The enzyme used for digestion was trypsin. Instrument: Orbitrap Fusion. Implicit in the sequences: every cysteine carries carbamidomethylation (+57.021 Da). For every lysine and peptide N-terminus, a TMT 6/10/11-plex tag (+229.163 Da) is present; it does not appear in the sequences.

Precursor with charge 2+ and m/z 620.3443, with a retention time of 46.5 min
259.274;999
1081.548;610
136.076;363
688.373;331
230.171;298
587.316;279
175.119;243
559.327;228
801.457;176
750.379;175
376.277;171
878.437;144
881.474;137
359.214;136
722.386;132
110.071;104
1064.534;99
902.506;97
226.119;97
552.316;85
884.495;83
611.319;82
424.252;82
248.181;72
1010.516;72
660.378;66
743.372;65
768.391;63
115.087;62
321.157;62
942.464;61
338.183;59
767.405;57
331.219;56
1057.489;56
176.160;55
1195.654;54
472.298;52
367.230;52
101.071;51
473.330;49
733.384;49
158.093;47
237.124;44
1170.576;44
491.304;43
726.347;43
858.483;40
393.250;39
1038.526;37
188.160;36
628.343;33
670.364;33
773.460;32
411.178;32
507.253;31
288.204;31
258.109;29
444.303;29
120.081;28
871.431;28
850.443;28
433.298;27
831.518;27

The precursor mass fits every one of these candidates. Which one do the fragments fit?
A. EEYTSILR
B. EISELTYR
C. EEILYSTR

Choice B, EISELTYR. Count the b and y ions that match: 4 for A, 11 for B and 3 for C.

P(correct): 0.99
Labelled peaks:
136.076: Y immonium
158.093: y(1)-17
175.119: y(1)
230.171: whole tag
321.157: y(2)-17
331.219: a(1)
338.183: y(2)
359.214: b(1)
444.303: a(2)
472.298: b(2)
552.316: y(4)
559.327: b(3)
660.378: a(4)
670.364: b(4)-18
688.373: b(4)
750.379: y(6)-18
768.391: y(6)
773.460: a(5)
801.457: b(5)
881.474: y(7)
884.495: b(6)-18
902.506: b(6)